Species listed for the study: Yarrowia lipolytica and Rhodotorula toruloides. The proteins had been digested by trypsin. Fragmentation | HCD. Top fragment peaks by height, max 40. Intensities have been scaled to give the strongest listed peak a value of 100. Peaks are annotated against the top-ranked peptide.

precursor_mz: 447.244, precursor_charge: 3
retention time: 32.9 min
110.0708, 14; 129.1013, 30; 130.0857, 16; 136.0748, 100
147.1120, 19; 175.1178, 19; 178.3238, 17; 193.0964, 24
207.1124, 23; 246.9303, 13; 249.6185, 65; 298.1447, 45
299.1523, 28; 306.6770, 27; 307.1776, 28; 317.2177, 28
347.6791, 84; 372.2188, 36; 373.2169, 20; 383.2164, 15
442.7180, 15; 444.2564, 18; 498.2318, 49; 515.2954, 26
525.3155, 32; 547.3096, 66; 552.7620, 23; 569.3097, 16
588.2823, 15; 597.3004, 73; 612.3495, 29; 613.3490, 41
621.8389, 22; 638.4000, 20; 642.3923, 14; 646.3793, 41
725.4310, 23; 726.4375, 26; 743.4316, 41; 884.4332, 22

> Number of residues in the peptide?
The peptide is 12 residues long.

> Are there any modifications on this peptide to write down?
The answer is no.

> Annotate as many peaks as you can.
147.11 [y1]; 317.22 [y3]; 547.31 [y5]; 646.38 [y6]; 743.43 [y7]; 372.22 [y7(2+)]; 621.84 [y11(2+)]; 498.23 [b4]; 249.62 [b4(2+)]; 597.30 [b5]; 299.15 [b5(2+)]; 347.68 [b6(2+)]; 129.10 [y1-H2O]; 130.09 [y1-NH3]

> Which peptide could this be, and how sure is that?
PERDVPVTEGLK
Match confidence: 99%
Runners-up: -

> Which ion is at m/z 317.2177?
m/z 317.2177 represents y3, namely the last 3 residues (GLK), charge 1+.

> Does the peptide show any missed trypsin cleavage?
Missed cleavages: 1; C-terminal to R3.

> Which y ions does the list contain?
y1, y3, y5, y6, y7 and y11.